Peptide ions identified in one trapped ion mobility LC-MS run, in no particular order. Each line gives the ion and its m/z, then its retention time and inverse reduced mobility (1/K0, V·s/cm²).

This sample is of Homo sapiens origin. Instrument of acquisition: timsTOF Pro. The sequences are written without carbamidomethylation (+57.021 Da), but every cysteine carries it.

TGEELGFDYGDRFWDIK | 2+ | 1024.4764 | 44.1 min | 1.198
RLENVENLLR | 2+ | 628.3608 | 27.7 min | 0.944
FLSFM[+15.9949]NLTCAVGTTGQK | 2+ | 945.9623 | 42.5 min | 1.129
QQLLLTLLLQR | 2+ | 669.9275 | 54.6 min | 0.988
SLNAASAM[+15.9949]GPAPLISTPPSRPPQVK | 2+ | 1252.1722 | 29.6 min | 1.255
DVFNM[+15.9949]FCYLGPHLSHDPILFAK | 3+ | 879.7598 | 48.5 min | 0.994
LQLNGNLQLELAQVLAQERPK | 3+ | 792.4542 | 49.5 min | 1.034
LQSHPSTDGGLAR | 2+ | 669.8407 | 10.6 min | 0.941
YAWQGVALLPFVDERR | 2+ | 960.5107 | 48.5 min | 1.163
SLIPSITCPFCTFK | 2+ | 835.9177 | 48.5 min | 1.090
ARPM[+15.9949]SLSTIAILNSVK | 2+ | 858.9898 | 35.3 min | 1.113
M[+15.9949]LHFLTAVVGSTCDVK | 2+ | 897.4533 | 35.0 min | 1.117
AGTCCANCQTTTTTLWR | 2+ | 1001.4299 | 24.4 min | 1.124
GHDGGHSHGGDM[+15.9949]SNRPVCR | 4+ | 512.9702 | 7.8 min | 0.791
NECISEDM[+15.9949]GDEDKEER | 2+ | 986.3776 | 10.7 min | 1.084
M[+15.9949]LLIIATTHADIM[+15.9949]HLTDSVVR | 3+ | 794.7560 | 44.1 min | 0.981
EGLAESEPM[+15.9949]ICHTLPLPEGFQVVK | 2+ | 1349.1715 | 44.1 min | 1.321
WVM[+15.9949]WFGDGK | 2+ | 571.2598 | 37.2 min | 0.851
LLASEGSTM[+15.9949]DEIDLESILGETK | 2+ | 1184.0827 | 49.6 min | 1.230
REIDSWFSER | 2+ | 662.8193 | 27.2 min | 0.939
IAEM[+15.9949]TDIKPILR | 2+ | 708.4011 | 23.6 min | 1.013
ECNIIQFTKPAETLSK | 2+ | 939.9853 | 31.4 min | 1.124
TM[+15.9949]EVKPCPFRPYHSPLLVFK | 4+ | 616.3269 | 31.7 min | 0.940
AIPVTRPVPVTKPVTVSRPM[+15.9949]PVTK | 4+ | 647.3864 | 22.0 min | 0.930
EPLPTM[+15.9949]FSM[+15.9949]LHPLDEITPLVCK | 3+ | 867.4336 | 48.3 min | 0.979
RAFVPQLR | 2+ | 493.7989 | 19.2 min | 0.823